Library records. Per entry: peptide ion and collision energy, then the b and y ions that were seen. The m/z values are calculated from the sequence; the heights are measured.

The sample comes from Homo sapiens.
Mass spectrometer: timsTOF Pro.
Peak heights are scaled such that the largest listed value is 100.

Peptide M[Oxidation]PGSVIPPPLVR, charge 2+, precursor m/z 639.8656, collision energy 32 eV
BEGIN PEAKS
389.149;46 "b4"
488.217;88 "b5"
581.377;83 "y5"
601.301;100 "b6"
678.430;64 "y6"
791.514;29 "y7"
890.582;33 "y8"
977.614;24 "y9"
1034.636;14 "y10"
1131.688;42 "y11"
END PEAKS

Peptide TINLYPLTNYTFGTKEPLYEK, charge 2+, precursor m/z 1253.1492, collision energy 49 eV
BEGIN PEAKS
329.182;100 "b3"
439.219;11 "y3"
442.266;25 "b4"
605.329;25 "b5"
649.356;57 "y5"
906.493;57 "y7"
1589.785;48 "y13"
END PEAKS

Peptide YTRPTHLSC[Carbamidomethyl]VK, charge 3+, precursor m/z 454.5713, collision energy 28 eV
BEGIN PEAKS
246.181;51 "y2"
378.693;62 "b6²⁺"
406.212;44 "y3"
421.219;51 "b3"
422.721;81 "y7²⁺"
435.235;48 "b7²⁺"
478.751;86 "b8²⁺"
493.244;48 "y4"
518.272;55 "b4"
599.822;48 "y10²⁺"
606.328;100 "y5"
619.320;65 "b5"
743.387;87 "y6"
756.379;63 "b6"
844.435;12 "y7"
869.463;48 "b7"
941.487;34 "y8"
956.495;10 "b8"
1116.526;37 "b9"
END PEAKS

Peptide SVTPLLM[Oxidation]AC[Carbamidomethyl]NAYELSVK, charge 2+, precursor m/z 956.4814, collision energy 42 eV
BEGIN PEAKS
246.181;43 "y2"
288.155;65 "b3"
333.213;86 "y3"
385.208;18 "b4"
446.297;35 "y4"
498.292;40 "b5"
575.340;86 "y5"
611.376;47 "b6"
738.403;44 "y6"
758.412;100 "b7"
809.440;37 "y7"
829.449;73 "b8"
923.483;22 "y8"
1083.514;65 "y9"
1154.551;33 "y10"
1301.586;34 "y11"
1337.623;29 "b12"
1414.671;17 "y12"
1624.807;8 "y14"
END PEAKS

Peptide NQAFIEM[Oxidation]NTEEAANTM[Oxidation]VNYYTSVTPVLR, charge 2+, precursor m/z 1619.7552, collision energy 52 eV
BEGIN PEAKS
288.203;93 "y2"
461.214;46 "b4"
484.324;62 "y4"
574.298;100 "b5"
585.372;80 "y5"
684.440;100 "y6"
771.472;62 "y7"
872.520;14 "y8"
964.419;32 "b8"
1035.583;65 "y9"
END PEAKS

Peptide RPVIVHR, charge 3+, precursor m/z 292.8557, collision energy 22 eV
BEGIN PEAKS
254.161;81 "b2"
312.178;85 "y2"
353.230;58 "b3"
411.246;100 "y3"
524.330;63 "y4"
END PEAKS

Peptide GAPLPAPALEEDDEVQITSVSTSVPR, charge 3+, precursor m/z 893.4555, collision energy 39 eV
BEGIN PEAKS
226.119;37 "b3"
272.172;24 "y2"
339.203;60 "b4"
371.240;25 "y3"
416.730;41 "y8²⁺"
436.255;18 "b5"
458.272;24 "y4"
507.293;52 "b6"
523.796;25 "y10²⁺"
559.320;36 "y5"
587.825;35 "y11²⁺"
646.352;100 "y6"
675.382;33 "b8"
745.420;33 "y7"
788.466;33 "b9"
816.907;36 "y15²⁺"
832.452;23 "y8"
917.509;36 "b10"
933.500;40 "y9"
1002.492;24 "y18²⁺"
1046.552;8 "b11"
1046.584;45 "y10"
1086.537;52 "y20²⁺"
1122.056;20 "y21²⁺"
1170.582;49 "y22²⁺"
1174.643;16 "y11"
1405.648;15 "b14"
1504.717;21 "b15"
END PEAKS

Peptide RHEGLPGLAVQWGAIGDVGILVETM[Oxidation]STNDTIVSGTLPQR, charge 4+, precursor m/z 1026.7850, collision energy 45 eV
BEGIN PEAKS
303.178;51 "y2"
374.198;52 "b7²⁺"
400.230;46 "y3"
429.246;44 "y8²⁺"
430.741;42 "b8²⁺"
466.259;33 "b9²⁺"
513.314;45 "y4"
515.793;37 "b10²⁺"
579.823;31 "b11²⁺"
593.315;80 "b5"
614.362;67 "y5"
671.383;48 "y6"
672.862;33 "b12²⁺"
701.370;37 "y13²⁺"
701.373;76 "b13²⁺"
736.891;53 "b14²⁺"
747.390;15 "b7"
758.416;51 "y7"
793.434;31 "b15²⁺"
821.944;15 "b16²⁺"
857.484;100 "y8"
860.474;6 "b8"
879.458;65 "b17²⁺"
928.992;31 "b18²⁺"
931.511;26 "b9"
957.503;27 "b19²⁺"
970.568;20 "y9"
1014.045;35 "b20²⁺"
1030.579;13 "b10"
1070.587;35 "b21²⁺"
1071.616;26 "y10"
1120.121;27 "b22²⁺"
1158.638;17 "b11"
1184.642;18 "b23²⁺"
1186.643;26 "y11"
1260.136;45 "y24²⁺"
1300.686;13 "y12"
1308.684;35 "b25²⁺"
1380.708;30 "y27²⁺"
1401.733;6 "y13"
1402.724;27 "b27²⁺"
1459.745;42 "b28²⁺"
1472.776;6 "b14"
1567.782;33 "b30²⁺"
1673.859;33 "b32²⁺"
END PEAKS

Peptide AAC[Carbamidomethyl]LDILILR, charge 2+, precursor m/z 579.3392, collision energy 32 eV
BEGIN PEAKS
288.203;26 "y2"
303.112;25 "b3"
401.287;41 "y3"
416.196;17 "b4"
514.371;57 "y4"
531.223;19 "b5"
627.455;54 "y5"
644.307;18 "b6"
742.482;100 "y6"
855.566;69 "y7"
870.475;17 "b8"
983.559;4 "b9"
1015.597;36 "y8"
1086.634;7 "y9"
END PEAKS